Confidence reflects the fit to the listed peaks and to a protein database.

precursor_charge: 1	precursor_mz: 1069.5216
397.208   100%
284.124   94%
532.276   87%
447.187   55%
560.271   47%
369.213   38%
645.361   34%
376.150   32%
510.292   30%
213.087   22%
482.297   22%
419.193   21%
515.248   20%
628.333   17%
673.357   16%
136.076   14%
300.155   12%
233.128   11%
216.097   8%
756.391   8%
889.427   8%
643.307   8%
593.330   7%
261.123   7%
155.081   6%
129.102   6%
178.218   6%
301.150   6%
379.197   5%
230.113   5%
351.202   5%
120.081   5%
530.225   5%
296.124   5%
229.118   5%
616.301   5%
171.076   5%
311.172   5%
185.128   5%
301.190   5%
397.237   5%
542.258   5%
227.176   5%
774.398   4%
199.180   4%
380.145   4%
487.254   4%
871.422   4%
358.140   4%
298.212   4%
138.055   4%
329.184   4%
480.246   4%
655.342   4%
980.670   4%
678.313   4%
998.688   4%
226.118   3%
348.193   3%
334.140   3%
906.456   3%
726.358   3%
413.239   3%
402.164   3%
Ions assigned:
- Y immonium, 136.076
- a2+, 233.128
- b2+, 261.123
- int PDA, 284.124
- y2+, 296.124
- int ALI, 298.212
- int DAL, 300.155
- int ITN-H2O, 311.172
- int ITN, 329.184
- b3+, 376.150
- int PDAL, 397.208
- int DALI, 413.239
- a4+, 419.193
- b4+, 447.187
- int PDALI, 510.292
- a5+, 532.276
- b5-H2O+, 542.258
- b5+, 560.271
- a6+, 645.361
- b6-H2O+, 655.342
- b6+, 673.357
- b7-H2O+, 756.391
- b7+, 774.398
- b8-NH3+, 871.422
- y8-NH3+, 889.427
- y8+, 906.456
Call: YPDALITNY
Estimated probability: 99%
Mods: none
Monoisotopic mass: 1068.5128 Da
Precursor error: +1.4 ppm
Explained intensity: 69%
Backbone bonds with an ion: 7 of 8
Species: Homo sapiens
Order taken from the database: N8-Y9

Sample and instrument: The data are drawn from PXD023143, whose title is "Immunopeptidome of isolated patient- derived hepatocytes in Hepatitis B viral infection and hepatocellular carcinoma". Sample source (organism): Homo sapiens. The peptides under study were measured in the absence of a protease digestion step. The spectra come from Orbitrap Fusion Lumos, and fragmentation was by HCD.